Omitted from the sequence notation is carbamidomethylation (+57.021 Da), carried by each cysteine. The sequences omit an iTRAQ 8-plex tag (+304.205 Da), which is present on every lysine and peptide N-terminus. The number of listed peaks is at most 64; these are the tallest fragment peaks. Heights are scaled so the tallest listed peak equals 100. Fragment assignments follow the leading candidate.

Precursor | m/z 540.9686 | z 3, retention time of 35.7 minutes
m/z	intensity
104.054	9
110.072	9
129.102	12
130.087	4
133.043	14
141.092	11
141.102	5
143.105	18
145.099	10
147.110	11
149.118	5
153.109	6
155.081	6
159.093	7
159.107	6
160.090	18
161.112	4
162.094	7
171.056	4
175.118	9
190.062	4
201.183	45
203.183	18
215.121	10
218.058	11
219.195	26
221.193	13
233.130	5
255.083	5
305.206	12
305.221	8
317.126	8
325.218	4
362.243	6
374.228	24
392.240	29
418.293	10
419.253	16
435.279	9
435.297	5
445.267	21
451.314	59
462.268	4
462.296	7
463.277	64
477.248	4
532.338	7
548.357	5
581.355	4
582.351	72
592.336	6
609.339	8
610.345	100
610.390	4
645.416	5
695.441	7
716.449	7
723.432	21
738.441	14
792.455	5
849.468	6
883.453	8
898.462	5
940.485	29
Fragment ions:
y1+ +K: 451.314
y2+ +M: 582.351
y4+ +GV: 738.441
y5+ +C: 898.462
b1+ +S: 392.240
b2+ +A: 463.277
b3+ +F: 610.345
b4+ +L: 723.432
b5+ +C: 883.453
b6+ +G: 940.485
b2-H2O+: 445.267
b3-H2O+: 592.336
a2+: 435.279
CG-CO internal: 190.062
CG internal: 218.058
CGV internal: 317.126
imm. M: 104.054
imm. C(cam): 133.043
Proposed sequence: SAFLCGVMK (prob. 99%)
Modified residues: only the fixed ones | Precursor mass error: -9.2 ppm | Neutral mass: 1619.884 Da

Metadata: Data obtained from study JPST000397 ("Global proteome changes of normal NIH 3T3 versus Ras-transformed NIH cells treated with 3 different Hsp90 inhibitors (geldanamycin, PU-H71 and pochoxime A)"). The sample was obtained from Mus musculus. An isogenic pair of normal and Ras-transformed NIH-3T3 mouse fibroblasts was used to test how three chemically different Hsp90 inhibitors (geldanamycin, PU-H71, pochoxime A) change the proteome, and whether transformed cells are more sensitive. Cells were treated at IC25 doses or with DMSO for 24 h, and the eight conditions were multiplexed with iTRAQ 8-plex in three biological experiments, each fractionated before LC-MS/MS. Recorded for this sample: material: cultured fibroblast cells; time: 24 h treatment; medium: DMEM with 10% fetal bovine serum; mixed in run: normal NIH-3T3 and Ras-transformed NIH-3T3 cells treated with vehicle (DMSO), geldanamycin, PU-H71 or pochoxime A. Cleavage enzyme: trypsin. The spectra were recorded on TripleTOF 5600.